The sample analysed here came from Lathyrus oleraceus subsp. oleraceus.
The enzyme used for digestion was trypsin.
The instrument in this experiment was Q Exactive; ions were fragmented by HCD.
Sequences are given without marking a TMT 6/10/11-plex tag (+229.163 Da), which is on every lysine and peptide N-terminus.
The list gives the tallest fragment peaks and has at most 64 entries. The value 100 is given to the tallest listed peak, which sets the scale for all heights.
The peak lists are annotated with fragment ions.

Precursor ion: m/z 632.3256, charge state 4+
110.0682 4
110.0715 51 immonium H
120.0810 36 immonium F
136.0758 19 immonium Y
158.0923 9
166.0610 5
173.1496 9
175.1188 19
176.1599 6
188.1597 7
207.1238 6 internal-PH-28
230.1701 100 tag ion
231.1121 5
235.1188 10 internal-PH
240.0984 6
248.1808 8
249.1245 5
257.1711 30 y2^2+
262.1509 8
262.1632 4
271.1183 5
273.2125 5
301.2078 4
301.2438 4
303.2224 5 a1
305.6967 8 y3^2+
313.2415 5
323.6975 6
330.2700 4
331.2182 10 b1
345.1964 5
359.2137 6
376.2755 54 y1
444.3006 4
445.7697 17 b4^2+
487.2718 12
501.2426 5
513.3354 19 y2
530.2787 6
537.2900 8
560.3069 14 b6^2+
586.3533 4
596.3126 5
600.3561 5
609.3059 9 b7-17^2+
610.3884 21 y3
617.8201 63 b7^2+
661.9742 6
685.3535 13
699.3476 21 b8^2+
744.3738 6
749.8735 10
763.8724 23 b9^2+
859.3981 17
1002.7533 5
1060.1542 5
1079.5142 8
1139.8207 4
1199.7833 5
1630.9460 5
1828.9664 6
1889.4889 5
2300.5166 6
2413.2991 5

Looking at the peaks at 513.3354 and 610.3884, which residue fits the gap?
Taking the difference yields 97.0530, in agreement with proline (P), residue mass 97.0528.

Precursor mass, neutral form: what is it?
2525.273 Da, obtained as 4 × (m/z − 1.00728).

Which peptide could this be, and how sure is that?
- TKSDNDDYEFENPHK [0.99]

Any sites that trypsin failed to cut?
No cut occurred after K2, so the count is 1.

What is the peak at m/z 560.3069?
m/z 560.3069 is assigned as b6^2+, that is, the first 6 residues (TKSDND), charge 2+.

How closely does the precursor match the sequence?
Calc. m/z 632.3233, error +3.6 ppm.

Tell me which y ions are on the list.
y1, y2 and y3.